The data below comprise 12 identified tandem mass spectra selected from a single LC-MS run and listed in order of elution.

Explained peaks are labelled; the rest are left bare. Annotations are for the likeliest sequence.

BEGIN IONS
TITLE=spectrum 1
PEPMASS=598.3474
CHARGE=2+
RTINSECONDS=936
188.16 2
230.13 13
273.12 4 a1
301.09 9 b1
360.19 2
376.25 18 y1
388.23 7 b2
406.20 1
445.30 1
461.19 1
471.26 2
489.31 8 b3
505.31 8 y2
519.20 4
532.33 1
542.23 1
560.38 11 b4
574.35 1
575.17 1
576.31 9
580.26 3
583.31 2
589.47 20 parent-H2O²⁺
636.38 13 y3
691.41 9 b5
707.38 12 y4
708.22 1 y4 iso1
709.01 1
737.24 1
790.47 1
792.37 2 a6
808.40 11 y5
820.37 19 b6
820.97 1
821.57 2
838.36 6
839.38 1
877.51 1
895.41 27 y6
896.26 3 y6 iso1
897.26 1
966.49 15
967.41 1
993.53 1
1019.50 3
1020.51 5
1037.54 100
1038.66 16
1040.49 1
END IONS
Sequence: (tmt)-ASTAMEK(tmt)
ID confidence: 99%
PTMs: a TMT 6/10/11-plex tag on the N-terminus and a TMT 6/10/11-plex tag on K7; Backbone bonds with an ion: 6 of 6; Residues whose order the peaks leave open: none

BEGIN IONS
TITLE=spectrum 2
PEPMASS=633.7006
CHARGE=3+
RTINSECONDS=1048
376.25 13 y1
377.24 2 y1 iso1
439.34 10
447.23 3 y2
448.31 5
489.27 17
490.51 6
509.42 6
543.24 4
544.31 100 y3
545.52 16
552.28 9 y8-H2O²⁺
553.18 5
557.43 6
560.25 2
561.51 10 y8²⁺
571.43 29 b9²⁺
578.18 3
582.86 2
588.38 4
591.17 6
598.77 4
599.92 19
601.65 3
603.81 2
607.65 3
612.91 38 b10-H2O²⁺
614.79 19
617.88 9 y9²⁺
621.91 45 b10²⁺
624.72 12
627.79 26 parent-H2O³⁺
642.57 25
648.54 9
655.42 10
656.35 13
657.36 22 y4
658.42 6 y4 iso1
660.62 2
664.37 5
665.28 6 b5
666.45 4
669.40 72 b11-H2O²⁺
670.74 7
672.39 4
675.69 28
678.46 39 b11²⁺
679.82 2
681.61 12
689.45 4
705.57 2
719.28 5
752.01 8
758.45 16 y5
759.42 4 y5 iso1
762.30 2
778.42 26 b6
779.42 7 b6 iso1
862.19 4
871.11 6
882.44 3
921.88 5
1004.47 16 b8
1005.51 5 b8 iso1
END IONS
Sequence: (tmt)-GASGYLPEHTLPAK(tmt)
ID confidence: 99%
PTMs: a TMT 6/10/11-plex tag on the N-terminus and a TMT 6/10/11-plex tag on K14; Backbone bonds with an ion: 8 of 13; Residues whose order the peaks leave open: G1-Y5, P7-E8

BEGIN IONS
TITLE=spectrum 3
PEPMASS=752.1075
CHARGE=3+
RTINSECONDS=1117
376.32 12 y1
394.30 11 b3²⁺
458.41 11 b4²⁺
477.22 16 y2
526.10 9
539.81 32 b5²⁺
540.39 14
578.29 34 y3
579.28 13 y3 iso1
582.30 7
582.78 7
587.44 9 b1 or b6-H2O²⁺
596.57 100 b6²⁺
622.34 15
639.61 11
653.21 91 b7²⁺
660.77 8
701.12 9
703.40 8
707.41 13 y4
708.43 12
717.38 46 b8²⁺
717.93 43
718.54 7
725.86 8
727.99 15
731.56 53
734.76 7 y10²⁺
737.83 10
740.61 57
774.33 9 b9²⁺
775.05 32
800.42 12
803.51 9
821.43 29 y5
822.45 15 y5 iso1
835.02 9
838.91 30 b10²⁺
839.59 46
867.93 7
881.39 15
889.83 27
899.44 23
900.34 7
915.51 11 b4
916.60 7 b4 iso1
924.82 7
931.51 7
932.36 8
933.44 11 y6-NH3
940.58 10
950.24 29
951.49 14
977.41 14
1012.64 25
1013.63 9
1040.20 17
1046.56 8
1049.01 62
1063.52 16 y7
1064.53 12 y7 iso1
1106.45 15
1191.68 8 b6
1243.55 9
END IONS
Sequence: (tmt)-K(tmt)AEQYLLENETTK(tmt)
ID confidence: 99%
PTMs: a TMT 6/10/11-plex tag on the N-terminus, a TMT 6/10/11-plex tag on K1 and a TMT 6/10/11-plex tag on K13; Backbone bonds with an ion: 10 of 12; Residues whose order the peaks leave open: K1-E3

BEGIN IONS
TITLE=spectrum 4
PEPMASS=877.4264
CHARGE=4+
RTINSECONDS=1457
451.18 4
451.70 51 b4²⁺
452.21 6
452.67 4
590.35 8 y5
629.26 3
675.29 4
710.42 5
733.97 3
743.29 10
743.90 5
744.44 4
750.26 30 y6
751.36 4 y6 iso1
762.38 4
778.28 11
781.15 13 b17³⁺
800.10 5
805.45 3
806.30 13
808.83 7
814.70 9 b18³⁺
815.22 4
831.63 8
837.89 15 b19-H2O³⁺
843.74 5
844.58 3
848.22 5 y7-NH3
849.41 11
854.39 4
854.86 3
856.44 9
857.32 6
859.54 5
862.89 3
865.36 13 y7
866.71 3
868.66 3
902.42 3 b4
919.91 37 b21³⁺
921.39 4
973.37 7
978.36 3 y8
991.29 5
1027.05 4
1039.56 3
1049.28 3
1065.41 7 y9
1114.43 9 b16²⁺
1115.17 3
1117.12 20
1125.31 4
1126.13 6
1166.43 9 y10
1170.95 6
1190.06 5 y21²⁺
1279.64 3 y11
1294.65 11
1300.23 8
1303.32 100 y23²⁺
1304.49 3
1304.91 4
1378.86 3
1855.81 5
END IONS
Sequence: (tmt)-AEK(tmt)DPEEGGMRPNQMVLTSIDC(cam)PTC(cam)GR
ID confidence: 90%
PTMs: a TMT 6/10/11-plex tag on the N-terminus, a TMT 6/10/11-plex tag on K3, carbamidomethylation on C22 and carbamidomethylation on C25; Backbone bonds with an ion: 9 of 26; Residues whose order the peaks leave open: A1-D4, P5-E6, E7-V16, P23-R27

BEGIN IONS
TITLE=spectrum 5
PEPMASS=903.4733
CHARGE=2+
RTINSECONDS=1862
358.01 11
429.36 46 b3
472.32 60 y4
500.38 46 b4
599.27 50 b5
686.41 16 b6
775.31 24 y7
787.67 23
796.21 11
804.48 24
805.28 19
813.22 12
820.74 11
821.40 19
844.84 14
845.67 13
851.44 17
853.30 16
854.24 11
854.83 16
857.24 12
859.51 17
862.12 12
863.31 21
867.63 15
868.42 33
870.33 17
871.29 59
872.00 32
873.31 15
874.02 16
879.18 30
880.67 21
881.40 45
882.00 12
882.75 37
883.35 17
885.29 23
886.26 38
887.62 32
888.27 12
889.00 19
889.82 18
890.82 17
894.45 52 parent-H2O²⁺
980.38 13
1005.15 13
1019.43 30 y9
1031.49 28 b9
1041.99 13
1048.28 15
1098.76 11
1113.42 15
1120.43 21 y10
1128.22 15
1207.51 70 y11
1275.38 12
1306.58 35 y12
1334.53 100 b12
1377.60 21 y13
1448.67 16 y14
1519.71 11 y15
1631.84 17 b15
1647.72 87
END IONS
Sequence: (tmt)-GAAAVSTDEMGDIIAR
ID confidence: 99%
PTMs: a TMT 6/10/11-plex tag on the N-terminus; Backbone bonds with an ion: 10 of 15; Residues whose order the peaks leave open: D8-E9, M10-D12, I13-A15

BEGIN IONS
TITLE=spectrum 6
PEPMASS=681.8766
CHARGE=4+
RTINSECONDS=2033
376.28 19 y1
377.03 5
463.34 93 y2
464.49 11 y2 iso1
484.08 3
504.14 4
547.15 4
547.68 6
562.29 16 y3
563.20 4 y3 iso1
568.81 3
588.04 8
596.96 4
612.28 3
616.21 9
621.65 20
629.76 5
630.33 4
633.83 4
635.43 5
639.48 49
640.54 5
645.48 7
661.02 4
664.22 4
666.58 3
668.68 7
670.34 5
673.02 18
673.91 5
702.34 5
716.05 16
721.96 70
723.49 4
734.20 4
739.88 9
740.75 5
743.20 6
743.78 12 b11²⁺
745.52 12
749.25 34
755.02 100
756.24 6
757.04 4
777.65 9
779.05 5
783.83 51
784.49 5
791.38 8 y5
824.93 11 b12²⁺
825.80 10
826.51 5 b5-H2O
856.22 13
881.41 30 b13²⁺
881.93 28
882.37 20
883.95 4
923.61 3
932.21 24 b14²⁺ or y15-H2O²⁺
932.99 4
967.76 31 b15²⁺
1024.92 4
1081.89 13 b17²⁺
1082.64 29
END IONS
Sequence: (tmt)-VVYRPDINQGNYLTANDVSK(tmt)
ID confidence: 99%
PTMs: a TMT 6/10/11-plex tag on the N-terminus and a TMT 6/10/11-plex tag on K20; Backbone bonds with an ion: 7 of 19; Residues whose order the peaks leave open: V1-N11, T14-A15, N16-D17

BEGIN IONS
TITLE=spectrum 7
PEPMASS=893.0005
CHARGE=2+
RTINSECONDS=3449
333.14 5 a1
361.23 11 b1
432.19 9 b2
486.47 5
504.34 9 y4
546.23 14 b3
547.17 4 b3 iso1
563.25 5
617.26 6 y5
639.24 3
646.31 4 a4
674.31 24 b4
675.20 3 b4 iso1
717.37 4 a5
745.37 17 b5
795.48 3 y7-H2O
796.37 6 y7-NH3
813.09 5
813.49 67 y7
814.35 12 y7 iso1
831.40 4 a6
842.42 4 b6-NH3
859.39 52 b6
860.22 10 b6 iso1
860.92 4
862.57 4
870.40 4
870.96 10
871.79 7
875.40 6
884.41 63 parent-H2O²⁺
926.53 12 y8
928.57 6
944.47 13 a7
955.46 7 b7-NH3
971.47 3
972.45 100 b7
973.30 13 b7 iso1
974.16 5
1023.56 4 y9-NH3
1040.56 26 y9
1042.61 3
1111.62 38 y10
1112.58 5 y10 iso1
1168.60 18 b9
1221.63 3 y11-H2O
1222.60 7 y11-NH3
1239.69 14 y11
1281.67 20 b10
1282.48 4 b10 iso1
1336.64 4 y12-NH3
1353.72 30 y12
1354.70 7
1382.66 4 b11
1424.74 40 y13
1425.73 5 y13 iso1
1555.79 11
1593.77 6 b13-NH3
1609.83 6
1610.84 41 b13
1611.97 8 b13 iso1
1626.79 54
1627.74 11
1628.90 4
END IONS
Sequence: (tmt)-MANQANIPVITLDR
ID confidence: 99%
PTMs: a TMT 6/10/11-plex tag on the N-terminus; Backbone bonds with an ion: 11 of 13; Residues whose order the peaks leave open: P8-V9, L12-D13

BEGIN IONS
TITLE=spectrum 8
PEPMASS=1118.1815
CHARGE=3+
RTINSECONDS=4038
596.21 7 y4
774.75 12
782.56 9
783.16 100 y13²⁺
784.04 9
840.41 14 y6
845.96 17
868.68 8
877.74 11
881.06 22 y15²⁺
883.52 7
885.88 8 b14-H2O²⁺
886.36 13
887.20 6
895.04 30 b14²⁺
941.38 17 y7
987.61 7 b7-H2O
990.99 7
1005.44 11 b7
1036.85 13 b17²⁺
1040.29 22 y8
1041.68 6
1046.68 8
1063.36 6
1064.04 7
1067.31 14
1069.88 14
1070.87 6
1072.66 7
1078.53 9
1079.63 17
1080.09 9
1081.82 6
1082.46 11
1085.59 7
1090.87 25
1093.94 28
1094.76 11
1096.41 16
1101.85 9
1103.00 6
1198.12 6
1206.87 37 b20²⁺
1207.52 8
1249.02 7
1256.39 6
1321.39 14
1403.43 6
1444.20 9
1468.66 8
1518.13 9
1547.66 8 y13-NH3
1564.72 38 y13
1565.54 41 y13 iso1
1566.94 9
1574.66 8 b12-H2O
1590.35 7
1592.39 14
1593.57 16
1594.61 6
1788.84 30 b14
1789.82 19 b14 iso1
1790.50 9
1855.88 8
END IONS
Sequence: (tmt)-SMLTSQQDENDNPVPDALQVTDEEYER
ID confidence: 90%
PTMs: a TMT 6/10/11-plex tag on the N-terminus; Backbone bonds with an ion: 8 of 26; Residues whose order the peaks leave open: S1-Q7, D8-N12, P13-V14, P15-A17, L18-Q19, D22-E23, E24-R27

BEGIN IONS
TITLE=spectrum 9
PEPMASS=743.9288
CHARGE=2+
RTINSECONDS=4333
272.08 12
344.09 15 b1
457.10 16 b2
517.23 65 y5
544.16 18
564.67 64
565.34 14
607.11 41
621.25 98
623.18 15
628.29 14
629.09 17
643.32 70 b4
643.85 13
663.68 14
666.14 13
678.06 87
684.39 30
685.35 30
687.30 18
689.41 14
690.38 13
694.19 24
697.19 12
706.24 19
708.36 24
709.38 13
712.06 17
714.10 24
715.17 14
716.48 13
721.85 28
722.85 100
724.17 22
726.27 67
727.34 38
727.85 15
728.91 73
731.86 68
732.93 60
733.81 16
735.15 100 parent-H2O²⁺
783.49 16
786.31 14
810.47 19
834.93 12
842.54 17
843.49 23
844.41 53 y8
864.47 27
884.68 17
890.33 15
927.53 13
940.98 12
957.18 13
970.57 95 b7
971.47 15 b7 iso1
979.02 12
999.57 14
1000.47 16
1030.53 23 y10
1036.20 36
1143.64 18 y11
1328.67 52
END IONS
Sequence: (tmt)-NIADVLDATVAR
ID confidence: 90%
PTMs: a TMT 6/10/11-plex tag on the N-terminus; Backbone bonds with an ion: 4 of 11; Residues whose order the peaks leave open: A3-D4, V5-D7, A8-R12

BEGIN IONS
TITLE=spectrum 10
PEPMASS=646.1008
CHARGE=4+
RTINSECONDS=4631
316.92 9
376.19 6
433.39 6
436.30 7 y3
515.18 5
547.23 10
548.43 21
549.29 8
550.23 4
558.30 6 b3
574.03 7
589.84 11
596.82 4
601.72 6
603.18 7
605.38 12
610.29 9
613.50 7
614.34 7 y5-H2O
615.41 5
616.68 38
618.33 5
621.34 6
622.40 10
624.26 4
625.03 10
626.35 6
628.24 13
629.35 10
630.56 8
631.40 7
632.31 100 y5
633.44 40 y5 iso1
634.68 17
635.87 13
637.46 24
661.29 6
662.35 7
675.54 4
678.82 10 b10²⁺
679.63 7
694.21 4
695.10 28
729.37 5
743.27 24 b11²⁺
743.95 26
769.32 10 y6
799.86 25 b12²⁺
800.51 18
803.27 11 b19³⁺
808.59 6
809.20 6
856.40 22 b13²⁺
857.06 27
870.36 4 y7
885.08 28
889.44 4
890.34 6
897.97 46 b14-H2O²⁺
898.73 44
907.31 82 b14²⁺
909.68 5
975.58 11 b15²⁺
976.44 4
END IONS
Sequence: (tmt)-SIQPAMLRDDEILTHPVFNR
ID confidence: 99%
PTMs: a TMT 6/10/11-plex tag on the N-terminus; Backbone bonds with an ion: 9 of 19; Residues whose order the peaks leave open: S1-Q3, P4-D10, P16-V17, F18-N19

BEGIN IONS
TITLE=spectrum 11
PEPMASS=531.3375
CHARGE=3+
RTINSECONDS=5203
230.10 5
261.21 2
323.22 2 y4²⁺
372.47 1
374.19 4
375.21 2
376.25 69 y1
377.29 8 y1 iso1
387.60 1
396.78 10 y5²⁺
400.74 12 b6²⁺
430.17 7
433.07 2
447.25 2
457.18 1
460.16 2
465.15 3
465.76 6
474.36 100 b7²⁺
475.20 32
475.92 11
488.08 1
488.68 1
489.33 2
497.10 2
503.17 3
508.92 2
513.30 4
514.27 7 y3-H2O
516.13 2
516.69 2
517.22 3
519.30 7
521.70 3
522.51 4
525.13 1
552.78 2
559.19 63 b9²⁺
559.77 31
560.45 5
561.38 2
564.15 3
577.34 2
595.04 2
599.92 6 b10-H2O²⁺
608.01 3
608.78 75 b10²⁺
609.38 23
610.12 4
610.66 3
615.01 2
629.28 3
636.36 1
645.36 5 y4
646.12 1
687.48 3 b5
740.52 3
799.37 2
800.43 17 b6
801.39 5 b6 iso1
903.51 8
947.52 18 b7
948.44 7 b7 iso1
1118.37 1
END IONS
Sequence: (tmt)-AASDLIFLGVK(tmt)
ID confidence: 99%
PTMs: a TMT 6/10/11-plex tag on the N-terminus and a TMT 6/10/11-plex tag on K11; Backbone bonds with an ion: 5 of 10; Residues whose order the peaks leave open: A1-L5, L8-G9

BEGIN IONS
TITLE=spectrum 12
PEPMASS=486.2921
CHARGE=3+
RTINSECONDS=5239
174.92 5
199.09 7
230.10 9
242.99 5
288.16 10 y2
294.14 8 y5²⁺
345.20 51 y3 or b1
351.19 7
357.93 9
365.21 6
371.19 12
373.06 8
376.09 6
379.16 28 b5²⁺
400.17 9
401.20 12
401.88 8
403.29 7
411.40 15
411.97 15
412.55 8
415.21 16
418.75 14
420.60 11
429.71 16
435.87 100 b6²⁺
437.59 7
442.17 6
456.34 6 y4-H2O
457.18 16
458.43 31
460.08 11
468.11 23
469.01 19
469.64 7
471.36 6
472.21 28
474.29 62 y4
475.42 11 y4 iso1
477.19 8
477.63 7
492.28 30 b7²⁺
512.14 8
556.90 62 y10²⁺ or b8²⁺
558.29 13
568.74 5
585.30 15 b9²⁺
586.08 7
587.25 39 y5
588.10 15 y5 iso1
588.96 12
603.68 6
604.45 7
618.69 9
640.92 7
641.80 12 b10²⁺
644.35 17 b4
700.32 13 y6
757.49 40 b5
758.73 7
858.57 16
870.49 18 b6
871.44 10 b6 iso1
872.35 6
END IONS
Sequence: (tmt)-DVAEILLEGLR
ID confidence: 99%
PTMs: a TMT 6/10/11-plex tag on the N-terminus; Backbone bonds with an ion: 6 of 10; Residues whose order the peaks leave open: D1-E4, E8-G9

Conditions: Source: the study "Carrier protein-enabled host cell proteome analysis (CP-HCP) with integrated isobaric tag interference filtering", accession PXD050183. The sample under study is from Escherichia coli. The study tests how a high-abundance recombinant protein (BSA) interferes with quantification of E. coli host cell proteins in TMT-multiplexed carrier-proteome experiments. It compares MS2 and MS3 (SPS with real-time search) acquisition methods and introduces an interference detection channel to flag co-isolation and co-fragmentation. Experimental condition: strain: DH5-alpha; material: cell lysate digest; medium: LB broth. For digestion, trypsin was used. Spectra were recorded on Orbitrap Fusion using CID fragmentation. Low-resolution MS/MS; allow 0.5 m/z on fragment masses.